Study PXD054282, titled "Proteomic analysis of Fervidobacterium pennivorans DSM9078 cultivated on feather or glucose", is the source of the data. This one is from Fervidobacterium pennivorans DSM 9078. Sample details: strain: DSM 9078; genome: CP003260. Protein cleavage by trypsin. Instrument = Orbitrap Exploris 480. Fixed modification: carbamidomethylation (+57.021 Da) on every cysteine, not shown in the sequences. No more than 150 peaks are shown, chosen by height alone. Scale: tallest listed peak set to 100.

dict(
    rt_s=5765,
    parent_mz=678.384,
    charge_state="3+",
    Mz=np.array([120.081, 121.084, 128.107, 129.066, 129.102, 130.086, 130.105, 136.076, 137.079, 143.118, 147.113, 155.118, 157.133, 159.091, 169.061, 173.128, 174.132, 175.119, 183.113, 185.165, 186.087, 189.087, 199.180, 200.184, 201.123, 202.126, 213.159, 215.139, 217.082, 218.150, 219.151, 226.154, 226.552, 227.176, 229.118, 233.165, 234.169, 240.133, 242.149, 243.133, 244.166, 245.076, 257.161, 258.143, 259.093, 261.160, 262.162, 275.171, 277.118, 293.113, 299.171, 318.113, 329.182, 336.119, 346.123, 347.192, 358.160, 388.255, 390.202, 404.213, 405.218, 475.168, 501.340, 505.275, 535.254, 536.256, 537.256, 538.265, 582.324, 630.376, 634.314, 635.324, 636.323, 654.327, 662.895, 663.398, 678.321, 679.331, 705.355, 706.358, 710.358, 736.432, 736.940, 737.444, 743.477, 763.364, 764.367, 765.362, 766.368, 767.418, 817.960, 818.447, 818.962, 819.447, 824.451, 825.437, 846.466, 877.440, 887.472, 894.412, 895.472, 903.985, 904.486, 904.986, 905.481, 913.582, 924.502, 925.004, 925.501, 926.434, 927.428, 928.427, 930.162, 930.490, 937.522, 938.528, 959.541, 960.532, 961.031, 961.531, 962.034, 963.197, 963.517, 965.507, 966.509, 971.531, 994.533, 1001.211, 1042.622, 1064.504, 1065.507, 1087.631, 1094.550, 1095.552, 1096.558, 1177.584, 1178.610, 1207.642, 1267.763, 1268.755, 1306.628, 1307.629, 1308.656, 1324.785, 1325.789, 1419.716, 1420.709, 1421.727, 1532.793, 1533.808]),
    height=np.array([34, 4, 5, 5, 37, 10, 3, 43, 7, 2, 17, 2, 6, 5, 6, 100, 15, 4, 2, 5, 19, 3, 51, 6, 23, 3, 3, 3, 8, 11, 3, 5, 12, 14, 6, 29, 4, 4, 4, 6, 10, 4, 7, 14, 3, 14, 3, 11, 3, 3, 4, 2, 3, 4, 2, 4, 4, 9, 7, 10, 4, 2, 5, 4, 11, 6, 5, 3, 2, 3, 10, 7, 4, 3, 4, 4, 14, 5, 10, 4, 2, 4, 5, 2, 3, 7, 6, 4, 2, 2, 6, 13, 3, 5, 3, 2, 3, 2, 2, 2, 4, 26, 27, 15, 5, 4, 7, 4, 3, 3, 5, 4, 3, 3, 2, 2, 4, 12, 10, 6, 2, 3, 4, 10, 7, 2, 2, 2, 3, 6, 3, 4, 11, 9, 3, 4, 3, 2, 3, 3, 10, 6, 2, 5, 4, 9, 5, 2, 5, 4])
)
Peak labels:
* 120.081 = F immonium
* 121.084 = F immonium isotope
* 129.102 = y1-H2O+
* 130.086 = y1-NH3+
* 130.105 = y1-H2O+ isotope
* 136.076 = Y immonium
* 137.079 = Y immonium isotope
* 147.113 = y1+
* 199.180 = a2+
* 200.184 = a2+ isotope
* 227.176 = b2+
* 257.161 = y2-H2O+
* 258.143 = y2-NH3+
* 275.171 = y2+
* 336.119 = GDY internal
* 388.255 = y3+
* 501.340 = y4+
* 630.376 = y5+
* 662.895 = y12++
* 663.398 = y12++ isotope
* 736.432 = y13++
* 736.940 = y13++ isotope
* 737.444 = y13++ 2nd isotope
* 817.960 = y14++
* 895.472 = y16-NH3++
* 903.985 = y16++
* 904.486 = y16++ isotope
* 904.986 = y16++ 2nd isotope
* 905.481 = y16++ 3rd isotope
* 913.582 = y8+
* 960.532 = y17++
* 961.031 = y17++ isotope
* 961.531 = y17++ 2nd isotope
* 962.034 = y17++ 3rd isotope
* 1042.622 = y9+
* 1177.584 = b11+
* 1267.763 = y11+
* 1324.785 = y12+
* 1325.789 = y12+ isotope
* 1532.793 = b14+
* 1533.808 = b14+ isotope
Match: LLGDYFGPKEGILEILQK
Probability: 0.99
Modifications: none | Theoretical neutral mass: 2032.1245 Da | Intensity explained: 39% | Backbone bonds with an ion: 14 of 17 | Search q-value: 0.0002 | Source protein: ATPase (Ferpe_0159, H9U9W9) | Protein positions: 330-347 | Taxon: Fervidobacterium pennivorans | Precursor neutral mass: 2032.130 Da